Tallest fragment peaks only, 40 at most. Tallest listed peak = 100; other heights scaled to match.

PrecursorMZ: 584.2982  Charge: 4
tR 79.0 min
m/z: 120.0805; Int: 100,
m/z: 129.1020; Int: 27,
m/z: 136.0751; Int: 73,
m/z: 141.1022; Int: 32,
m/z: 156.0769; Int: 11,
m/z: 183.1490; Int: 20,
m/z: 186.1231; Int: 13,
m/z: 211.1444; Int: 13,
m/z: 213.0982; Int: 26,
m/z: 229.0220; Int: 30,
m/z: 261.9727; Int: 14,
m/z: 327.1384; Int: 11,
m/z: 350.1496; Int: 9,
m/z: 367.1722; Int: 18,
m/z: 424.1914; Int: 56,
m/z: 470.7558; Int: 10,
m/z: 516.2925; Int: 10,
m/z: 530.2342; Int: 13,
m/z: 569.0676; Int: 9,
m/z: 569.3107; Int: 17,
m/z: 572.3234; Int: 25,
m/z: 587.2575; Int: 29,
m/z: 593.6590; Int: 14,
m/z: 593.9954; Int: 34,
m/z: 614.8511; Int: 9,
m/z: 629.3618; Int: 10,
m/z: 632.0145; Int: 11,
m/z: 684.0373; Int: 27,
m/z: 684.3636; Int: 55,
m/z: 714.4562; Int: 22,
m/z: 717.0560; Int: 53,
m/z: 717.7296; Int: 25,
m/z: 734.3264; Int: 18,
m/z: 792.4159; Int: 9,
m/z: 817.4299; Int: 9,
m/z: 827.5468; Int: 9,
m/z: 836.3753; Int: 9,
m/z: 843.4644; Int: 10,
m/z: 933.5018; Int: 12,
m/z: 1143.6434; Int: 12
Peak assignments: 213.0982: y1 +H[+57.0215], 327.1384: y2 +N, 424.1914: y3 +P, 587.2575: y4 +Y, 734.3264: y5 +F, 129.1020: b2^2 +KK, 933.5018: b8, 1143.6434: b10 +PL, 572.3234: b10^2, 792.4159: b14-17^2, 183.1490: int(PL-28), 211.1444: int(PL), 120.0805: immonium F, 136.0751: immonium Y
Call: KKLGTEEFPLIDQTFYPNH[+57.0215]
Probability: 0.40
Competing matches: -
Precursor neutral mass: 2333.164 Da

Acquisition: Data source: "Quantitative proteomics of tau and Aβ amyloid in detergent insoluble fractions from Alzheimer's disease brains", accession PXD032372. The sample under study is from Homo sapiens. Experimental condition: material: frontal cortex; clinical group: Alzheimer's disease. Digestion of the proteins employed Lys-N. Spectra were acquired by HCD fragmentation; the instrument was Orbitrap Eclipse.